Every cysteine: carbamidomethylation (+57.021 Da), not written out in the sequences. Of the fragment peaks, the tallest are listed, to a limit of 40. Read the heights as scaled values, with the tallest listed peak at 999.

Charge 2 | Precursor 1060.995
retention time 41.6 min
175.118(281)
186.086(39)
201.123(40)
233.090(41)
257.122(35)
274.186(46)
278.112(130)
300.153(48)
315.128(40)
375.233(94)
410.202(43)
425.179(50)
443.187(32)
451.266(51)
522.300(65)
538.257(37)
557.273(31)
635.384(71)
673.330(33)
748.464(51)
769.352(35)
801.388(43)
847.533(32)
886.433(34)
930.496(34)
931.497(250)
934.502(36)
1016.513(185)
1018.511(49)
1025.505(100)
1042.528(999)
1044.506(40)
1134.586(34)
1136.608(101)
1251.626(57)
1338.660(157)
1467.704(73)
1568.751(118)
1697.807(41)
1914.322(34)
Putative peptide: YNFQTESDCEVILALYR
Chance of being right: 0.99
Modified residues: only the fixed ones; Theoretical neutral mass: 2119.9885 Da; Bond coverage: 13 of 16; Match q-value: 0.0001; Precursor neutral mass: 2119.975 Da
Assignments:
175.118(281) y1
186.086(39) ?
201.123(40) ?
233.090(41) ?
257.122(35) ?
274.186(46) ?
278.112(130) b2
300.153(48) ?
315.128(40) ?
375.233(94) ?
410.202(43) ?
425.179(50) b3
443.187(32) ?
451.266(51) y3
522.300(65) y4
538.257(37) ?
557.273(31) ?
635.384(71) y5
673.330(33) ?
748.464(51) y6
769.352(35) ?
801.388(43) ?
847.533(32) y7
886.433(34) ?
930.496(34) ?
931.497(250) ?
934.502(36) ?
1016.513(185) ?
1018.511(49) ?
1025.505(100) ?
1042.528(999) ?
1044.506(40) ?
1134.586(34) ?
1136.608(101) y9
1251.626(57) y10
1338.660(157) y11
1467.704(73) y12
1568.751(118) y13
1697.807(41) ?
1914.322(34) ?

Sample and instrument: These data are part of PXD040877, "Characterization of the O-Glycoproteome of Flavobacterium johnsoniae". Organism(s): Flavobacterium johnsoniae UW101. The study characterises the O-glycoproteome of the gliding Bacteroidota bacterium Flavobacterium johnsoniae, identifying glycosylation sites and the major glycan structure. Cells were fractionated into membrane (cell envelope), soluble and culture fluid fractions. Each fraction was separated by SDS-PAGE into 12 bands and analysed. The sample: strain: UW101; material: soluble fraction; extract: SDS-PAGE gel bands, trypsin digest. Digest: trypsin. Source instrument: Orbitrap Fusion Lumos.